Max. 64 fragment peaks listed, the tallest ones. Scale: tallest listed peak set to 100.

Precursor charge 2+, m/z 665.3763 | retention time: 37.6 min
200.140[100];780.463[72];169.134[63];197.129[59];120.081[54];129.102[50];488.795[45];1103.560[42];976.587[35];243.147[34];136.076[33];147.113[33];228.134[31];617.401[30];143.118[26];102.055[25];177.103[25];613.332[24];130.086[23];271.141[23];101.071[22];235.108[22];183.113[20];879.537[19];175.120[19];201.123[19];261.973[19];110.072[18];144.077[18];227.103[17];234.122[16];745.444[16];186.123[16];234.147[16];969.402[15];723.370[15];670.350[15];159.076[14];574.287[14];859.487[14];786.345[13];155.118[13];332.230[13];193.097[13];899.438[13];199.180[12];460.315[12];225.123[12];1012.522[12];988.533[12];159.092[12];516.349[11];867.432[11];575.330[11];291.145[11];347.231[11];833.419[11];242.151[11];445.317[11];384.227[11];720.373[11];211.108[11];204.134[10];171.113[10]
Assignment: (pyro)-QLEPVYTALGKK (confidence 98%)
Modifications: cyclisation to pyroglutamate on the N-terminus
Molecular formula: C62H100N14O18
Calculated monoisotopic mass: 1328.7340 Da
Error: +3.0 ppm
Explained intensity: 36%
Backbone bonds with an ion: 9 of 11
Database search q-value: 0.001
Source protein: Protein disulfide-isomerase (PDIA4, F6WGL8)
Annotation: {"780.46": "y7", "197.13": "a2", "129.10": "y1-H2O", "488.80": "y9 2+", "976.59": "y9", "136.08": "immonium Y", "147.11": "y1", "617.40": "y6", "102.06": "immonium E", "130.09": "y1-NH3", "101.07": "immonium Q", "879.54": "y8", "332.23": "y3", "225.12": "b2", "516.35": "y5", "867.43": "b8-H2O", "242.15": "int. ALG", "445.32": "y4"}

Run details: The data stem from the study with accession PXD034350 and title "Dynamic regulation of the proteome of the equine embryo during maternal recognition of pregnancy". The sample was sourced from Equus caballus. Embryo samples concentrated on 10K Amicon filters, short SDS-PAGE, in-gel reduction, alkylation, LysC and trypsin digestion; nano-LC on a 50 cm C18 EasySpray column coupled to a Q Exactive HF-X, data-dependent acquisition, MaxQuant analysis. The sample: material: embryo (conceptus). Protease used: trypsin. The experiment used HCD for fragmentation.